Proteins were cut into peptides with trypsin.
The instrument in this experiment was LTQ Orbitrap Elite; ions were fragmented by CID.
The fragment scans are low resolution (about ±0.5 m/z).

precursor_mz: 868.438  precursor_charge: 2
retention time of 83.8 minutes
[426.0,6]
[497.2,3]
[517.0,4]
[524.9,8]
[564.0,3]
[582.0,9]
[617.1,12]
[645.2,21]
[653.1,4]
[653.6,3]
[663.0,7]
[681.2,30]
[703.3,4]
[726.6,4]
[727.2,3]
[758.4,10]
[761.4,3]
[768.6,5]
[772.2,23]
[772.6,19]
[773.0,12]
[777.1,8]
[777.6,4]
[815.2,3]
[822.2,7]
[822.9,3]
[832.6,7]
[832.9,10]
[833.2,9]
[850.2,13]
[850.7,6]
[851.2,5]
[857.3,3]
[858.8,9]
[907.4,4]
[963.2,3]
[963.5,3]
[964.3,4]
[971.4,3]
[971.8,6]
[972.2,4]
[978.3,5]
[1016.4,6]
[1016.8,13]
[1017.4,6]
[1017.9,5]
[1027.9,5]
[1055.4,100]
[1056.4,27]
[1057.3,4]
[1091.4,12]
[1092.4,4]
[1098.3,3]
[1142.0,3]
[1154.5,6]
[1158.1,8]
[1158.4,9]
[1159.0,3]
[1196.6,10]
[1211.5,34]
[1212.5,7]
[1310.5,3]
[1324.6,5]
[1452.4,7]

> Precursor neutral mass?
Subtract 1.00728 from the m/z and multiply the result by 2: 1734.861 Da.

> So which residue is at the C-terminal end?
R = arginine.

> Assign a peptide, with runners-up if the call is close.
DM(+15.99)YVGVPTVIGAGGVER
Chance of being right: 99%

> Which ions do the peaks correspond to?
| m/z | ion |
|---|---|
| 426.0 | b3 |
| 497.2 | a4 |
| 517.0 | y5 |
| 524.9 | b4 |
| 564.0 | b5-H2O |
| 582.0 | b5 |
| 645.2 | y7 |
| 653.1 | a6 |
| 681.2 | b6 |
| 758.4 | y8 |
| 857.3 | y9 |
| 978.3 | b9 |
| 1055.4 | y11 |
| 1056.4 | y11 iso1 |
| 1091.4 | b10 |
| 1092.4 | b10 iso1 |
| 1154.5 | y12 |
| 1211.5 | y13 |
| 1212.5 | y13 iso1 |

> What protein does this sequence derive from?
Malate dehydrogenase (mdh, B5ZSS0, Rhizobium leguminosarum), residues 268 to 284.